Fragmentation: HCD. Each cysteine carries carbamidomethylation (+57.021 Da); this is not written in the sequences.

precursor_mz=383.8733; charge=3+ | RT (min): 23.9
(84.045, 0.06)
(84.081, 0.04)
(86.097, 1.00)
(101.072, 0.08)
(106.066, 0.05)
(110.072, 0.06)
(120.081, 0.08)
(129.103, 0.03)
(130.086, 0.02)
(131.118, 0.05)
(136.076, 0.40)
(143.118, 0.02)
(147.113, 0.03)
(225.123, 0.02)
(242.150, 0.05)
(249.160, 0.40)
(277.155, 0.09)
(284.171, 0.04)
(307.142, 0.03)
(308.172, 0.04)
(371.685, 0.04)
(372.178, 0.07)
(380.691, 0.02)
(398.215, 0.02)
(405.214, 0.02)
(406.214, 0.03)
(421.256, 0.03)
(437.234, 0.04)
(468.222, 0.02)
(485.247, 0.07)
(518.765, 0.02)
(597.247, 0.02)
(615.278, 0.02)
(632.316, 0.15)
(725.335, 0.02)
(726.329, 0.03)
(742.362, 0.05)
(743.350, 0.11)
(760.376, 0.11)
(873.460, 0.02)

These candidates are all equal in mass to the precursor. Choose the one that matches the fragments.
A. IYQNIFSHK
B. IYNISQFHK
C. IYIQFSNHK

C, IYIQFSNHK. b and y ion matches: 7 for A, 6 for B and 11 for C.

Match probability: 99%
Assignments: imm L/I (86.097), imm Y (136.076), a2 (249.160), y5 (632.316), y6-17 (743.350), y6 (760.376), b2 (277.155), imm F (120.081), imm Q (101.072), y4 (485.247), y6-17^2 (372.178), imm H (110.072), imm Q-17 (84.045), int IQ (242.150), y6-18 (742.362), y6-18^2 (371.685), imm K-17 (84.081), y2 (284.171), y7^2 (437.234), y1 (147.113), y1-18 (129.103), y8^2 (518.765), y7 (873.460), y4-17 (468.222), y3 (398.215), y1-17 (130.086), y6^2 (380.691), int YIQ (405.214)